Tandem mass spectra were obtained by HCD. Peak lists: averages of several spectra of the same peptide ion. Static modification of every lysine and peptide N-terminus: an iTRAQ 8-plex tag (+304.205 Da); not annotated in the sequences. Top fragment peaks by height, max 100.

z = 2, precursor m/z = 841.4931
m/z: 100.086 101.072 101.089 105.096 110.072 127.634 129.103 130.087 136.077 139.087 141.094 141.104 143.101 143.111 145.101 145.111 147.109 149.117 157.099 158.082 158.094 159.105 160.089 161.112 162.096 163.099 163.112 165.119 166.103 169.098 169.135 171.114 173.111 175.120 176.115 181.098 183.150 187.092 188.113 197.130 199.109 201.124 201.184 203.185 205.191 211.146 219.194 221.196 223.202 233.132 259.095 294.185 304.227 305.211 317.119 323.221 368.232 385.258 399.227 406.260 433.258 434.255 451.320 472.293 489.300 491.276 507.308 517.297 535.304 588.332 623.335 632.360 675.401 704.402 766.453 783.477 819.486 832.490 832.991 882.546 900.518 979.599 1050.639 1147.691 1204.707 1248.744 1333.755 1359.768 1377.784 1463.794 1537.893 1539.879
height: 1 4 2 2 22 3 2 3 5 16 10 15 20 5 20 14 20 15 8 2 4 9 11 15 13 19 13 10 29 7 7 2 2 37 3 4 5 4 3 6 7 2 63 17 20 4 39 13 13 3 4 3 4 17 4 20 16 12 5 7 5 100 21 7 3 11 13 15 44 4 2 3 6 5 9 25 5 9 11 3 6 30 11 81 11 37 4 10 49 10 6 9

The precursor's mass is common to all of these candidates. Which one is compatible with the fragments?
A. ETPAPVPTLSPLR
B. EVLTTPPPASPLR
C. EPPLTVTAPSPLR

Candidate A.

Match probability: 99%
Fragment matches: 158.094 y1-NH3, 175.120 y1, 294.185 internal PVP, 305.211 whole tag, 368.232 y3-NH3, 385.258 y3, 399.227 internal PTLS, 406.260 a1, 434.255 b1, 472.293 y4, 507.308 a2, 517.297 b2-H2O, 535.304 b2, 632.360 b3, 766.453 y7-NH3, 783.477 y7, 832.490 parent-H2O++, 832.991 parent-NH3++, 882.546 y8, 979.599 y9, 1050.639 y10, 1147.691 y11, 1248.744 y12